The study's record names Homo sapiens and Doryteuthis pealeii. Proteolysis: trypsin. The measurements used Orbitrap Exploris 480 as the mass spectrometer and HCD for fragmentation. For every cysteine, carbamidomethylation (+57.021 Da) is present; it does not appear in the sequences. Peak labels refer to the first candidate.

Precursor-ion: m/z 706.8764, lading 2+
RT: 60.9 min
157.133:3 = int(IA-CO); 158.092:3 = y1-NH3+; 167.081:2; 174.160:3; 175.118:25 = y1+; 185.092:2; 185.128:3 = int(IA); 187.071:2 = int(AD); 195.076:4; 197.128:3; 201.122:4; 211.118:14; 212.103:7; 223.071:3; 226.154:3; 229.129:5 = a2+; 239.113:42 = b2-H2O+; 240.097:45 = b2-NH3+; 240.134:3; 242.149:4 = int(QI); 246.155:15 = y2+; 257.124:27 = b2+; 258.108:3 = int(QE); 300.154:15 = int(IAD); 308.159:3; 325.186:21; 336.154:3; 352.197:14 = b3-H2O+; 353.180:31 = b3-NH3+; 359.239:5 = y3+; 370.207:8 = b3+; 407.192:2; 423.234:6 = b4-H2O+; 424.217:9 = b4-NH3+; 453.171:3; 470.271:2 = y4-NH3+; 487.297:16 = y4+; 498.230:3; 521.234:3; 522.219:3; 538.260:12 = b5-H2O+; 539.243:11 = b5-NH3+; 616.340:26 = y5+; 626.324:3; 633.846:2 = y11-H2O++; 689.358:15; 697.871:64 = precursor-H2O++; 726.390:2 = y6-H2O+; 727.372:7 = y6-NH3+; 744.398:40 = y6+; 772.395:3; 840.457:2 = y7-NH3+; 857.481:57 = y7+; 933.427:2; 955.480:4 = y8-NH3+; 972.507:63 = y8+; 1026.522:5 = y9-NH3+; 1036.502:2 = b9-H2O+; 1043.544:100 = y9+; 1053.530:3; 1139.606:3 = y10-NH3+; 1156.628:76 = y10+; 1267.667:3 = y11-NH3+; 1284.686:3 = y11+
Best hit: QQIADLQEQIAR
Estimated probability: 99%
Modified residues: none; Elemental formula: C59H101N19O21; Calculated mass: 1411.7419 Da; Matched intensity: 87%; Protein match: Non-muscle myosin II heavy chain (Q8SWQ7); Protein positions: 1407-1418; Precursor neutral mass: 1411.738 Da; Residues whose order the peaks leave open: none